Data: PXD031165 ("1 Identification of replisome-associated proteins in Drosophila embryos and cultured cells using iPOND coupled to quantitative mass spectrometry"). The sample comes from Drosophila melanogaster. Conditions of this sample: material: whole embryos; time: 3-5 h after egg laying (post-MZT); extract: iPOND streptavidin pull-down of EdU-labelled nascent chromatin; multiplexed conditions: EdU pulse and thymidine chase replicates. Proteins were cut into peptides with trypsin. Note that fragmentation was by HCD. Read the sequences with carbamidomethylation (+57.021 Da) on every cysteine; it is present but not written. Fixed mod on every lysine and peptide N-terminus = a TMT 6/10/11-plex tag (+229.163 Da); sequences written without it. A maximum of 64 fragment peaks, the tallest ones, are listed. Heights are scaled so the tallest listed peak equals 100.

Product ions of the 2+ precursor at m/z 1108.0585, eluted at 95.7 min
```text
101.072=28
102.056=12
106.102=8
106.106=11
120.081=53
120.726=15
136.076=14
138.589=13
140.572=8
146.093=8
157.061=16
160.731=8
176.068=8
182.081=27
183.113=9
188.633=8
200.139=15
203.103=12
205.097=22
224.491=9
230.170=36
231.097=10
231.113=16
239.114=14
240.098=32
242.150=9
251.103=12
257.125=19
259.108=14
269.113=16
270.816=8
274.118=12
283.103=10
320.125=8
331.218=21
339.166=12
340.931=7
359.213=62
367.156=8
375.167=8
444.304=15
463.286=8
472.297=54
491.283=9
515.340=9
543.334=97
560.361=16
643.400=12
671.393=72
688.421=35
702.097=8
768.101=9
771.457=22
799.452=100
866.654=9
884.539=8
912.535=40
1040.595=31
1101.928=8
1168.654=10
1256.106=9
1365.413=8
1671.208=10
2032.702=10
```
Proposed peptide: ELAQQIQQVATEFGSSSY
Confidence: 0.99
Other possibilities: none in contention
Chemical formula: C94[13C]4H152N23[15N]O34; Calculated mass: 2214.1007 Da; Precursor error: +0.8 ppm; Explained intensity: 66%; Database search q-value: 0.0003; Residues the ladder does not order: V9-S16
Ions assigned:
```text
101.072=28 <imm. Q>
102.056=12 <imm. E>
106.102=8 <none>
106.106=11 <none>
120.081=53 <imm. F>
120.726=15 <none>
136.076=14 <imm. Y>
138.589=13 <none>
140.572=8 <none>
146.093=8 <none>
157.061=16 <none>
160.731=8 <none>
176.068=8 <none>
182.081=27 <y(1)>
183.113=9 <none>
188.633=8 <none>
200.139=15 <none>
203.103=12 <internal-TE-CO>
205.097=22 <internal-FG>
224.491=9 <none>
230.170=36 <cleaved tag>
231.097=10 <internal-TE>
231.113=16 <none>
239.114=14 <none>
240.098=32 <none>
242.150=9 <internal-QI>
251.103=12 <y(2)-H2O>
257.125=19 <internal-QQ>
259.108=14 <none>
269.113=16 <y(2)>
270.816=8 <none>
274.118=12 <none>
283.103=10 <none>
320.125=8 <none>
331.218=21 <a(1)>
339.166=12 <none>
340.931=7 <none>
359.213=62 <b(1)>
367.156=8 <none>
375.167=8 <none>
444.304=15 <a(2)>
463.286=8 <none>
472.297=54 <b(2)>
491.283=9 <none>
515.340=9 <a(3)>
543.334=97 <b(3)>
560.361=16 <none>
643.400=12 <a(4)>
671.393=72 <b(4)>
688.421=35 <none>
702.097=8 <none>
768.101=9 <none>
771.457=22 <a(5)>
799.452=100 <b(5)>
866.654=9 <none>
884.539=8 <a(6)>
912.535=40 <b(6)>
1040.595=31 <b(7)>
1101.928=8 <none>
1168.654=10 <b(8)>
1256.106=9 <none>
1365.413=8 <none>
1671.208=10 <none>
2032.702=10 <none>
```